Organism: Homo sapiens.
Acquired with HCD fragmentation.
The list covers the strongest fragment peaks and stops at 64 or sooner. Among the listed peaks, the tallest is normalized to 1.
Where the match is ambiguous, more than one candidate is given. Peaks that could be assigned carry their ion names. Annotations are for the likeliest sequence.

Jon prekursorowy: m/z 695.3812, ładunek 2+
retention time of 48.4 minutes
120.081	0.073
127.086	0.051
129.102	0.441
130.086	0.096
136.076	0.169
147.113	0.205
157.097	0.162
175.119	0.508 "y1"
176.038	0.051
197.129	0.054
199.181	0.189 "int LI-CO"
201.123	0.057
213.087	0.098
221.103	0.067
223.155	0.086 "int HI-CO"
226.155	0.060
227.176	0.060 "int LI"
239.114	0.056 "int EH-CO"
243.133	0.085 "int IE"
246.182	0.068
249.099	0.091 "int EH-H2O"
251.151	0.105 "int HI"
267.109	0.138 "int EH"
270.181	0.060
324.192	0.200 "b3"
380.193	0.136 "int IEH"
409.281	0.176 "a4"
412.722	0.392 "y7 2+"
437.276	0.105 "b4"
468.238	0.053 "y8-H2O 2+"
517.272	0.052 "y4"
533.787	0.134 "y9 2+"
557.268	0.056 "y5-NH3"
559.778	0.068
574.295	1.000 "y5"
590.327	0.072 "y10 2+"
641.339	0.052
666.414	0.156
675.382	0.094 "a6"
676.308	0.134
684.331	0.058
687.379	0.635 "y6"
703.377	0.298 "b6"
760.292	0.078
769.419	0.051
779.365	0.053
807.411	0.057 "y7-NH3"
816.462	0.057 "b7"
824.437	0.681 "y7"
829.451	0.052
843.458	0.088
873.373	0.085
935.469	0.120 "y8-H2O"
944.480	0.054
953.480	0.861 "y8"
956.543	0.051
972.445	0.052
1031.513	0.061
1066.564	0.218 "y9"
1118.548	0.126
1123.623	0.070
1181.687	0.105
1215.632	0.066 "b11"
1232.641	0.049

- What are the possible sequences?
  1. [Gln->pyro-Glu]-QVLIEHIGNLDR (prob. 0.99)

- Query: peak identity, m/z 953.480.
  The signal at m/z 953.480 corresponds to y8, namely the last 8 residues (EHIGNLDR), charge 1+.

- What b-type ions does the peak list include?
  b3, b4, b6, b7 and b11.

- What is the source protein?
  Clathrin heavy chain 2 (CLTCL1, P53675), residues 1083 to 1094; number of other genes with the same peptide: 1.

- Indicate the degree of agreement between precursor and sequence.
  That is an error of +4.8 ppm, since the calculated m/z is 695.3779.